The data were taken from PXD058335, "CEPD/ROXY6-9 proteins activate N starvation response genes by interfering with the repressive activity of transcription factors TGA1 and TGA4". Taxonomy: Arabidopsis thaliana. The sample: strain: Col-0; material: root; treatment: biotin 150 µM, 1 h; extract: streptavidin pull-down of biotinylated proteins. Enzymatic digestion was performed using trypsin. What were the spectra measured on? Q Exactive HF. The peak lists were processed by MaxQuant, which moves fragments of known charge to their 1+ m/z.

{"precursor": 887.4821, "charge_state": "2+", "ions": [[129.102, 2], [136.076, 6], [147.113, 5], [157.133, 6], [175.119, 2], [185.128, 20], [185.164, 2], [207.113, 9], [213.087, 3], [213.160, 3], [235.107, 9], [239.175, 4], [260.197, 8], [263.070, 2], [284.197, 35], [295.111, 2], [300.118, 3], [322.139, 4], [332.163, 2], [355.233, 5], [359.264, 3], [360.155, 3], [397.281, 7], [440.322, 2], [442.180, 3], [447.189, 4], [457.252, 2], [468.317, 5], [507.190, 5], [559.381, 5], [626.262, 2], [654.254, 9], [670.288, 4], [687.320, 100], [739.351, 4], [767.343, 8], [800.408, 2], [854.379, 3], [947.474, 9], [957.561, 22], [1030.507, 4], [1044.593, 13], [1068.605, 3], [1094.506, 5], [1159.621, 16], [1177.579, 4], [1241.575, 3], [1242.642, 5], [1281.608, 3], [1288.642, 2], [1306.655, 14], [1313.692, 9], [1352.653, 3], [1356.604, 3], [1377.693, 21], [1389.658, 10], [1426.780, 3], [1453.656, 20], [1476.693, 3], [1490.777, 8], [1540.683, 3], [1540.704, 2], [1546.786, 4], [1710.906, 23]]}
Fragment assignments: y1 = 147.113; y2 = 260.197; y3 = 359.264; y5 = 559.381; y9 = 957.561; y10 = 1044.593; y11 = 1159.621; y12 = 1306.655; y13 = 1377.693; y14 = 1490.777; b2 = 185.128; b3 = 284.197; b4 = 397.281; b5 = 468.317; y1-H2O = 129.102; y12-H2O = 1288.642; y13-CH4SO = 1313.692; y14-CH4SO = 1426.780; a2 = 157.133; a5 = 440.322; internal DSP = 300.118; internal LAM[Oxidation] = 332.163; internal LAM[Oxidation]D = 447.189
Peptide candidates: {"ALVLAM[Oxidation]DSPTAESLVLK": "90%"}
Modifications: oxidation on M6; Chemical formula: C78H136N18O26S; Calculated mass: 1772.9594 Da; Bonds covered: 11 of 16; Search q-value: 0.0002; Observed mass: 1772.950 Da; Order not fixed by the main ion series: A1-L2, P9-E12, S13-L14